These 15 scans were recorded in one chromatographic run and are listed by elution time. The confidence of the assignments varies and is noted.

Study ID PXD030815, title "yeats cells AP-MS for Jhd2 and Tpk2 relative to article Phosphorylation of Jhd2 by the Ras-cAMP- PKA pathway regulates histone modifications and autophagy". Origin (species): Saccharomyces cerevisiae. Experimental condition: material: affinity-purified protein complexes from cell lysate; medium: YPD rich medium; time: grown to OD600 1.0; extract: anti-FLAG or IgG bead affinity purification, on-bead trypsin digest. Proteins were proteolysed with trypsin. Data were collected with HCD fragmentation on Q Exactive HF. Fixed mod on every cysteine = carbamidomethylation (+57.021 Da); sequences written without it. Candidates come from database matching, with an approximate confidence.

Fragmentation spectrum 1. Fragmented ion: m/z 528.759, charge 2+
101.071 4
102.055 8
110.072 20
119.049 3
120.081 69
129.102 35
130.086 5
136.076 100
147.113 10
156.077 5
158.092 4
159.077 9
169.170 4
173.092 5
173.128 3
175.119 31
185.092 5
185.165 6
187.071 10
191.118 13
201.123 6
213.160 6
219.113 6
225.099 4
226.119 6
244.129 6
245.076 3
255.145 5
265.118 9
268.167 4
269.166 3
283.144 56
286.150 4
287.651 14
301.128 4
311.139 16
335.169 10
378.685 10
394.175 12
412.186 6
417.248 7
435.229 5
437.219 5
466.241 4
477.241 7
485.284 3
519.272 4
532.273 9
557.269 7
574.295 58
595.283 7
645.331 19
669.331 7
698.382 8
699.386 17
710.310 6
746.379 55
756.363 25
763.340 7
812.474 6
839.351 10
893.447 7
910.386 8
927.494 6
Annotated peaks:
y(1)	175.119
y(4)	477.241
y(5)	574.295
y(5)²⁺	287.651
y(6)	645.331
y(7)	746.379
y(8)	893.447
b(2)	311.139
b(3)	412.186
y(1)-NH3	158.092
y(2)-NH3	286.150
y(5)-NH3	557.269
b(3)-H2O	394.175
a(2)	283.144
int TA	173.092
int PS	185.092
imm(Q)	101.071
imm(F)	120.081
imm(Y)	136.076
Best hit: YFTAPSSQR [0.99]
Protein match: Large ribosomal subunit protein uL24A (RPL26A, P05743); Precursor neutral mass: 1055.503 Da

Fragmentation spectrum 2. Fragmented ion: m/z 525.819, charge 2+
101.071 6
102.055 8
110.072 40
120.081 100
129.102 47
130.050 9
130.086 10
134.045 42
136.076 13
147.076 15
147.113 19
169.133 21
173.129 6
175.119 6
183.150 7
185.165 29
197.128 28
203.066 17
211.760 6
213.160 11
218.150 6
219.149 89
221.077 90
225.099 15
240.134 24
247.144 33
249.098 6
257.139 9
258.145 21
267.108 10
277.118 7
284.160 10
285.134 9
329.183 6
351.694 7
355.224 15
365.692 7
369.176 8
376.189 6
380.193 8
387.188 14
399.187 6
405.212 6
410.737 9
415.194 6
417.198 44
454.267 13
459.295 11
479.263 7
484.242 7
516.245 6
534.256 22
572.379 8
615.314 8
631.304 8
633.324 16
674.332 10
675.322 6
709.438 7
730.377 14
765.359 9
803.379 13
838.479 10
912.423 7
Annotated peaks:
y(1)	147.113
y(2)	218.150
y(4)	459.295
y(5)	572.379
y(6)	709.438
y(6)²⁺	355.224
y(7)	838.479
b(2)	213.160
b(4)	479.263
b(4)²⁺	240.134
y(1)-H2O	129.102
y(1)-NH3	130.086
y(3)-NH3	329.183
y(7)-H2O²⁺	410.737
a(2)	185.165
imm(Q)	101.071
imm(E)	102.055
imm(H)	110.072
Best hit: LVEHIIQAK [0.99]
Protein match: Large ribosomal subunit protein eL19A (RPL19A, P0CX82); Precursor neutral mass: 1049.623 Da

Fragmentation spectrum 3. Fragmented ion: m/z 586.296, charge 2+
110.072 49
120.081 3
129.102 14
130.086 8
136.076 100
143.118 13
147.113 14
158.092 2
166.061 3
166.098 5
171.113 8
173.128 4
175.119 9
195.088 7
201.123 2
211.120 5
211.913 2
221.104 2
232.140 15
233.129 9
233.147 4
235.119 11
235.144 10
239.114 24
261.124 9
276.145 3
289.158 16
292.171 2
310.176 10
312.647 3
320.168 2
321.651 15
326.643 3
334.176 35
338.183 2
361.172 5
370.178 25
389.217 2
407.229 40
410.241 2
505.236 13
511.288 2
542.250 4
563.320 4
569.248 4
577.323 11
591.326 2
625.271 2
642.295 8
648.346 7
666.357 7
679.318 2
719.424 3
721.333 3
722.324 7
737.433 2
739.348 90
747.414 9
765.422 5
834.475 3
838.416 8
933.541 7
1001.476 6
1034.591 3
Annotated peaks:
y(1)	175.119
y(4)	505.236
y(5)	642.295
y(5)²⁺	321.651
y(6)	739.348
y(6)²⁺	370.178
y(7)	838.416
y(8)	1001.476
b(2)	171.113
b(3)	334.176
y(1)-NH3	158.092
y(5)-NH3	625.271
y(5)-H2O²⁺	312.647
y(6)-H2O	721.333
y(6)-NH3	722.324
y(6)-H2O²⁺	361.172
a(2)	143.118
int PH	235.119
imm(H)	110.072
imm(Y)	136.076
Best hit: GLYVPHSENR [0.99]
Protein match: Large ribosomal subunit protein uL18 (RPL5, P26321); Precursor neutral mass: 1170.577 Da

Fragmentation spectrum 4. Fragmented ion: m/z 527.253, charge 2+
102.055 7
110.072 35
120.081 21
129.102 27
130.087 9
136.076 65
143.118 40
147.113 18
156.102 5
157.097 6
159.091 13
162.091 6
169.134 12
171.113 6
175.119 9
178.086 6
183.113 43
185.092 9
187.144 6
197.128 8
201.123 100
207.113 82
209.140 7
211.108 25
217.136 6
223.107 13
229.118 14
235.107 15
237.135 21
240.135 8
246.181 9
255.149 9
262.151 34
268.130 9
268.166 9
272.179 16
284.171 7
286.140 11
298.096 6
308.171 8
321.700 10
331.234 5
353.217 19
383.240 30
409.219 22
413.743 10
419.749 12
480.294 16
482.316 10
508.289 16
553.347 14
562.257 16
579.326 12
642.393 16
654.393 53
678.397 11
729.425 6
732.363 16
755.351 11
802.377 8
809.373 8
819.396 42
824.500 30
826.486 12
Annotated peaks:
y(1)	175.119
y(2)	262.151
y(5)	562.257
y(7)	732.363
y(8)	819.396
b(2)	235.107
y(8)-NH3	802.377
a(2)	207.113
imm(F)	120.081
Best hit: SFSGLNADSR [0.99]
Protein match: Proteasome subunit alpha type-4 (PRE6, P40303); Precursor neutral mass: 1052.491 Da

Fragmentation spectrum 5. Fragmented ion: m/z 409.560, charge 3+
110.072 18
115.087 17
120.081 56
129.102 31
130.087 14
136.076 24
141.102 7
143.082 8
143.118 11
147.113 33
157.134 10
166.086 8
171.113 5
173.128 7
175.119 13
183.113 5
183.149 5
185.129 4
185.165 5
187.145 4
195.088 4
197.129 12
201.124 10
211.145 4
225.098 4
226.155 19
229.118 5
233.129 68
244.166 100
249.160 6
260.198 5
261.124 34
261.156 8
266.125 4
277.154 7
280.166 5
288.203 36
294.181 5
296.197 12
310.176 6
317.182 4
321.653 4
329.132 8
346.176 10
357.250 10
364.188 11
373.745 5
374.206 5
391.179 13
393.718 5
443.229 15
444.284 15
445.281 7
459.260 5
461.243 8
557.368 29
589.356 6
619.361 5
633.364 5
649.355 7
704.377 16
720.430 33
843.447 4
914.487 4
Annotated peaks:
y(1)	175.119
y(2)	288.203
y(6)²⁺	393.718
y(7)	843.447
y(8)	914.487
b(2)	143.082
a(2)	115.087
imm(H)	110.072
imm(F)	120.081
Best hit: AAGIAGHFVDIR [0.85] / another sequence or form [0.15]
Protein match: 3-isopropylmalate dehydratase (LEU1, P07264); Precursor neutral mass: 1225.658 Da

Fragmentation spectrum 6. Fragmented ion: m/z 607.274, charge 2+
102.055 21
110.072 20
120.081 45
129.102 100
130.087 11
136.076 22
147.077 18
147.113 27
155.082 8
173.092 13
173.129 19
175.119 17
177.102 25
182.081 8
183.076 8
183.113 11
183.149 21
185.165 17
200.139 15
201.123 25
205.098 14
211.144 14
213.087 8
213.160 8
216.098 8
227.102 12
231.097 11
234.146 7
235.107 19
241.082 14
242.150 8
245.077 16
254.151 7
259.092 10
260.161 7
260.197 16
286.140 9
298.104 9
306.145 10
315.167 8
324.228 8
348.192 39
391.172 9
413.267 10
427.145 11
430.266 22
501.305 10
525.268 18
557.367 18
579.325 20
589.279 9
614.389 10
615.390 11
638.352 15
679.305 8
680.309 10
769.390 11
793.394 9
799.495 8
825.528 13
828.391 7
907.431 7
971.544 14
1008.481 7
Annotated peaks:
y(1)	147.113
y(5)	525.268
y(6)	638.352
y(7)	769.390
y(1)-H2O	129.102
y(1)-NH3	130.087
b(2)-H2O	183.076
b(3)-H2O	298.104
b(4)-H2O	427.145
a(1)	102.055
a(2)	173.092
imm(F)	120.081
Best hit: EADEMLSSGFK [0.90]
Protein match: ATP-dependent RNA helicase eIF4A (TIF1, P10081); Precursor neutral mass: 1212.533 Da

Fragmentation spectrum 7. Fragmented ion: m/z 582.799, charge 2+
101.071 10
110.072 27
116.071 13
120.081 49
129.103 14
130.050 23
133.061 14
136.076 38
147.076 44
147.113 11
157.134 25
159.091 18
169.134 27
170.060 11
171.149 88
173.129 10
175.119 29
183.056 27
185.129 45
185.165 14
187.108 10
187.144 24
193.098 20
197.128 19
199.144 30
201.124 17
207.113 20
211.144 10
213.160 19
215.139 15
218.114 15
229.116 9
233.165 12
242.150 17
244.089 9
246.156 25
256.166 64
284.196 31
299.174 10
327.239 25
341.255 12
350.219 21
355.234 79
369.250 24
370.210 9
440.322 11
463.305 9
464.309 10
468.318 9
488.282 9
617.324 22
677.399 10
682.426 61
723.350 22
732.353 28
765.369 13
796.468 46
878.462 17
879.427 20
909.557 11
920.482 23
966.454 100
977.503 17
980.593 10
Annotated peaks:
y(1)	175.119
y(2)	246.156
y(4)	488.282
y(5)	617.324
y(6)	732.353
y(7)	879.427
y(8)	966.454
b(2)	199.144
a(2)	171.149
imm(F)	120.081
Best hit: VVSFDELEAR [0.99]
Protein match: Putative proline--tRNA ligase YHR020W (YHR020W, P38708); Precursor neutral mass: 1163.583 Da

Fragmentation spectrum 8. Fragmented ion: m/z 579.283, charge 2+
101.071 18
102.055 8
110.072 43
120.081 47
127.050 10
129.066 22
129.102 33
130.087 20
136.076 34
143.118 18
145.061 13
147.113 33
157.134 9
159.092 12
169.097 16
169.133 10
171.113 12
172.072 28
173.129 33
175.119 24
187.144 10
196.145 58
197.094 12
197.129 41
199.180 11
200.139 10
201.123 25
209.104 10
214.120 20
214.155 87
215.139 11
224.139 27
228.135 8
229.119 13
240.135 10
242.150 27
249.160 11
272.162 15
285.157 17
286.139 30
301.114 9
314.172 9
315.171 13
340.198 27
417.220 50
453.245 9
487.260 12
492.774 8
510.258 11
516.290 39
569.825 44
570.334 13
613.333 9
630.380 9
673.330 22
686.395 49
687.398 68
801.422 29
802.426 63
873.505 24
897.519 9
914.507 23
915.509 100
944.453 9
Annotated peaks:
y(3)	340.198
y(4)	487.260
y(8)	944.453
b(2)	214.120
b(2)-NH3	197.094
imm(E)	102.055
imm(H)	110.072
imm(F)	120.081
Best hit: VNNEDVFHAL [0.40] / another sequence or form [0.60]
Precursor neutral mass: 1156.551 Da

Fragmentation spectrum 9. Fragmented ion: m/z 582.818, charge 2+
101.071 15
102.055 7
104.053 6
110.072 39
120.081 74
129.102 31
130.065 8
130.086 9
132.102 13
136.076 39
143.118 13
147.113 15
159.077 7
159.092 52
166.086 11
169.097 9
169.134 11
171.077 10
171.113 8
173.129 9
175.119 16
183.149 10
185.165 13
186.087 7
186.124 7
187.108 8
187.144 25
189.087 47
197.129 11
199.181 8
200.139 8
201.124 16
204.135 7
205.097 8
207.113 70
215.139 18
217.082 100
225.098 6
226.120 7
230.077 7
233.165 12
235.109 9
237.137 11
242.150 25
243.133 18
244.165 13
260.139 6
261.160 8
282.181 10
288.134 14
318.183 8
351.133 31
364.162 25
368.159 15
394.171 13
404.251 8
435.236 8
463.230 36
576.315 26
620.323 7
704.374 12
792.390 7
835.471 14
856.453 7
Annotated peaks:
y(1)	132.102
y(7)	835.471
b(2)	217.082
b(7)	792.390
y(2)-H2O	242.150
y(2)-NH3	243.133
a(2)	189.087
int PEH	364.162
int PEHV	463.230
int PEHVI	576.315
int PEHVIQ	704.374
imm(Q)	101.071
imm(E)	102.055
imm(H)	110.072
Best hit: SEIPEHVIQL [0.55] / another sequence or form [0.45]
Precursor neutral mass: 1163.621 Da

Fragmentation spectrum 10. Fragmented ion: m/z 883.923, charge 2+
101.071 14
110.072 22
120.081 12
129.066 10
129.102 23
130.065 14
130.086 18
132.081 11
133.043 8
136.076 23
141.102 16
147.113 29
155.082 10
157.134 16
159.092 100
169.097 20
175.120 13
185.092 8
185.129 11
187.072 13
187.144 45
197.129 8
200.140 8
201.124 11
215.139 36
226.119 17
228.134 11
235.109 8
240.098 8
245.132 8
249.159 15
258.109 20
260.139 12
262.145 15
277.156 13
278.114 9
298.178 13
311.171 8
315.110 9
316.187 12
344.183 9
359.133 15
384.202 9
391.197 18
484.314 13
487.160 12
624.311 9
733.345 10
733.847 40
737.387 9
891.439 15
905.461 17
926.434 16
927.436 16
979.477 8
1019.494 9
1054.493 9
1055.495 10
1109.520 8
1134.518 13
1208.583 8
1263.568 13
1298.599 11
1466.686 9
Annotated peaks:
y(1)	175.120
y(8)	891.439
y(9)	1019.494
y(10)	1134.518
y(11)	1263.568
b(2)	277.156
b(3)	391.197
a(2)	249.159
imm(Q)	101.071
imm(C(cam))	133.043
imm(Y)	136.076
Best hit: IYNLEDQGGELCSLR [0.90]
Protein match: Histidine--tRNA ligase, mitochondrial (HTS1, P07263); Precursor neutral mass: 1765.831 Da

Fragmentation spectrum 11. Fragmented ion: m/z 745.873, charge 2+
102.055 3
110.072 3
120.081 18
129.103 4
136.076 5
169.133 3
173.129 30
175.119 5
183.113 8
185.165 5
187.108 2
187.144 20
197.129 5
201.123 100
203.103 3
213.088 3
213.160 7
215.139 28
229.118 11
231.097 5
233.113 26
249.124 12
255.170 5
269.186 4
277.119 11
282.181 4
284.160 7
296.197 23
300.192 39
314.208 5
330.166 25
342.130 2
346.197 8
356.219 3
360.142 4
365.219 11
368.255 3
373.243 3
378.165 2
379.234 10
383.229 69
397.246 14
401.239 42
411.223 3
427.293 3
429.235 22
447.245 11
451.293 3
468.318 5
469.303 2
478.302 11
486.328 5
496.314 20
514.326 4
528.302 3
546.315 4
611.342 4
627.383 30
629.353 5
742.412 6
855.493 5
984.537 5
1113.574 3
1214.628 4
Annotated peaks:
y(1)	175.119
y(5)	627.383
y(6)	742.412
y(7)	855.493
y(8)	984.537
y(9)	1113.574
y(10)	1214.628
b(2)	277.119
b(3)	378.165
a(2)	249.124
imm(E)	102.055
imm(F)	120.081
Best hit: FETEEIDPELLR [0.90]
Protein match: Large ribosomal subunit protein uL18 (RPL5, P26321); Precursor neutral mass: 1489.731 Da

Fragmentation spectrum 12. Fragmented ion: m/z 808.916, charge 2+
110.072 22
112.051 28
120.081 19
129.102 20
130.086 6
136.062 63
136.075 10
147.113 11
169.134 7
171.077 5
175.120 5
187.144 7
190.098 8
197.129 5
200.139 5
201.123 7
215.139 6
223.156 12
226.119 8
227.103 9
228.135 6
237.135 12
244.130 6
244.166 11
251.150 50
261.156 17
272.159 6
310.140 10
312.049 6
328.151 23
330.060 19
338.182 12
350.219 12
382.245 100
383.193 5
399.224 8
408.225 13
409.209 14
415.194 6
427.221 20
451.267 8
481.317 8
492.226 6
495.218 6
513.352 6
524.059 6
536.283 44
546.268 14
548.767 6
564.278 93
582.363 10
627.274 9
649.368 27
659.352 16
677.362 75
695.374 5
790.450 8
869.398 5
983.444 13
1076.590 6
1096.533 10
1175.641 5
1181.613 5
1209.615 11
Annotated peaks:
y(1)	147.113
y(2)	261.156
y(3)	408.225
b(3)	415.194
b(5)	627.274
b(7)	869.398
b(8)	983.444
b(8)²⁺	492.226
b(9)	1096.533
b(9)²⁺	548.767
b(10)	1209.615
y(1)-H2O	129.102
y(1)-NH3	130.086
y(2)-NH3	244.130
b(4)-NH3	495.218
a(10)	1181.613
imm(F)	120.081
Best hit: REEPDLENLLFNK [0.90]
Protein match: 6-phosphogluconate dehydrogenase, decarboxylating 1 (GND1, P38720); Precursor neutral mass: 1615.817 Da

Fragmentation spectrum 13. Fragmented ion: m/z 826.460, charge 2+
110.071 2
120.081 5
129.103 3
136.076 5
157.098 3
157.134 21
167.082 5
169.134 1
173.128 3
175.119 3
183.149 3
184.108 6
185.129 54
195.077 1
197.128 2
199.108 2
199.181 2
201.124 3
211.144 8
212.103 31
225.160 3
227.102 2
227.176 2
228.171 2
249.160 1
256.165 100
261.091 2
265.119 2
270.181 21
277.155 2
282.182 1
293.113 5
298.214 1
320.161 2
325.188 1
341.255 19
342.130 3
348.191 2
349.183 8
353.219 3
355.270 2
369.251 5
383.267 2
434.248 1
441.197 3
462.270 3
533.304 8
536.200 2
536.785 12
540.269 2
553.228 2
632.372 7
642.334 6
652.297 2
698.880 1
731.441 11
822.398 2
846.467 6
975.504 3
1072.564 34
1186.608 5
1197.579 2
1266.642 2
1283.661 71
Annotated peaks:
y(1)	175.119
y(3)	349.183
y(4)	462.270
y(5)	533.304
y(6)	632.372
y(7)	731.441
y(8)	846.467
y(9)	975.504
y(10)	1072.564
y(10)²⁺	536.785
y(11)	1186.608
y(12)	1283.661
y(12)²⁺	642.334
y(13)²⁺	698.880
b(2)	185.129
b(3)	256.165
b(4)	369.251
y(12)-NH3	1266.642
a(2)	157.134
a(3)	228.171
a(4)	341.255
int IS-CO	173.128
int IP-CO	183.149
int PN-CO	184.108
int PE-CO	199.108
int IS	201.124
int IP	211.144
int PN	212.103
int PE	227.102
int VVA	270.181
int AIP	282.182
int IPN	325.188
int PED	342.130
int AAIP	353.219
int VVAI	383.267
int PEDV	441.197
int PEDVV	540.269
int PNPED	553.228
int PNPEDV	652.297
Best hit: IAAIPNPEDVVAISSR [0.90]
Precursor neutral mass: 1650.905 Da

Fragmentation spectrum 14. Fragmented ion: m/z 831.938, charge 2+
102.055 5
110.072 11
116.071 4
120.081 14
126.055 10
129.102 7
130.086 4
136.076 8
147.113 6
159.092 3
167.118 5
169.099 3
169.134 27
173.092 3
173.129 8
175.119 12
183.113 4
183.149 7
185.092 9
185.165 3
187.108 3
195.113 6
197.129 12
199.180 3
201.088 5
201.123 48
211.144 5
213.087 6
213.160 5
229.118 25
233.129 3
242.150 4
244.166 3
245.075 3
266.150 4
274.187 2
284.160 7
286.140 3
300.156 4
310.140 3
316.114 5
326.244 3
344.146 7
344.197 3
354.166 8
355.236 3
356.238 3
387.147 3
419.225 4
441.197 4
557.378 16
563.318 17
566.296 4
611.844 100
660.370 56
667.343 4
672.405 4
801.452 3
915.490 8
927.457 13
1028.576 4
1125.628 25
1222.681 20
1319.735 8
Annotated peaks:
y(1)	175.119
y(2)	274.187
y(5)	557.378
y(6)	672.405
y(7)	801.452
y(8)	915.490
y(9)	1028.576
y(10)	1125.628
y(10)²⁺	563.318
y(11)	1222.681
y(11)²⁺	611.844
y(12)	1319.735
y(12)²⁺	660.370
b(2)	229.118
b(3)	344.146
b(4)	441.197
a(2)	201.123
int PP-CO	167.118
int PL-CO	183.149
int DP-CO	185.092
int IV-CO	185.165
int PP	195.113
int PL	211.144
int DP	213.087
int IV	213.160
int ED	245.075
int DGL	286.140
int DPP	310.140
int LIV	326.244
imm(E)	102.055
Best hit: DIDPPPLNEDGLIVR [0.99]
Protein match: Protein transport protein SEC24 (SEC24, P40482); Precursor neutral mass: 1661.861 Da

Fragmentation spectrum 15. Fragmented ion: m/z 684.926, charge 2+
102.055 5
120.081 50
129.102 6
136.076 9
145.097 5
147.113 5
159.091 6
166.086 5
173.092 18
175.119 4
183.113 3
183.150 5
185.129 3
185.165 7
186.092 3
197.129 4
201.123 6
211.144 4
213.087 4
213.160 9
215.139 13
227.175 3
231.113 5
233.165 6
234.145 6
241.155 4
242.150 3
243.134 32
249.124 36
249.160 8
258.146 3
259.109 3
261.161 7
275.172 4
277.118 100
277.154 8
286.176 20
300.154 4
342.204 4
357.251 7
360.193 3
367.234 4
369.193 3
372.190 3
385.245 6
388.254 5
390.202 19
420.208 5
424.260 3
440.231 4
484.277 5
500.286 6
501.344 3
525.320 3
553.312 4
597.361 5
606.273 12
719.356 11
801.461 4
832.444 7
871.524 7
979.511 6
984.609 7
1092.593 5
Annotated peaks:
y(1)	147.113
y(2)	275.172
y(3)	388.254
y(4)	501.344
y(8)	871.524
y(9)	984.609
b(2)	173.092
b(3)	286.176
b(4)	385.245
y(1)-H2O	129.102
y(2)-NH3	258.146
b(4)-H2O	367.234
a(2)	145.097
a(4)	357.251
Best hit: TALVLADALLIQK [0.99]
Protein match: Chorismate synthase ARO2 (ARO2, P28777); Precursor neutral mass: 1367.837 Da